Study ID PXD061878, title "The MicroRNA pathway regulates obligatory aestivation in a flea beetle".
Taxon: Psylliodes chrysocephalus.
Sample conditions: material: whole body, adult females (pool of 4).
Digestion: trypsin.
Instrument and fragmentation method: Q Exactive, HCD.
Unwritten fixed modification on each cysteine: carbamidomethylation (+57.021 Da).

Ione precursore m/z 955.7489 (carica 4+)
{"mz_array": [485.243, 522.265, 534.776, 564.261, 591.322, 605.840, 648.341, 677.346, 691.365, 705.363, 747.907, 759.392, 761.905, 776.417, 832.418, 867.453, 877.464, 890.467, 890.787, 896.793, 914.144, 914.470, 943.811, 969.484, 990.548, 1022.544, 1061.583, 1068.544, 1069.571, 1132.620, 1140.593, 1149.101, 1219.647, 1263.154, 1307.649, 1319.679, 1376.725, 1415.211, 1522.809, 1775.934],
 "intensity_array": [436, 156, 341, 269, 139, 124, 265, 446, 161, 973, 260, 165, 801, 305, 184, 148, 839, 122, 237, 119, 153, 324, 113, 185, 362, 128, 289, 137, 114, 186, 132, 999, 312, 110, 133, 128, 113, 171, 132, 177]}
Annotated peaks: [(564.261, "y5+"), (677.346, "y6+"), (776.417, "y7+"), (877.464, "y8+"), (990.548, "y9+"), (1061.583, "y10+"), (1132.620, "y11+"), (1219.647, "y12+"), (1775.934, "y17+"), (1149.101, "y22++"), (1319.679, "y25++"), (1069.571, "b10+"), (896.793, "b25+++"), (1522.809, "b29++"), (759.392, "y7-NH3+"), (1140.593, "y22-NH3++"), (522.265, "int. PTSVH")]
Likeliest peptide: AELPSHVVHVLNNLPTSVHPMSQLSAAITVLNSESK [probable]
Calculated monoisotopic mass: 3818.9989 Da
Mass error: -8.5 ppm
Neutral mass: 3818.966 Da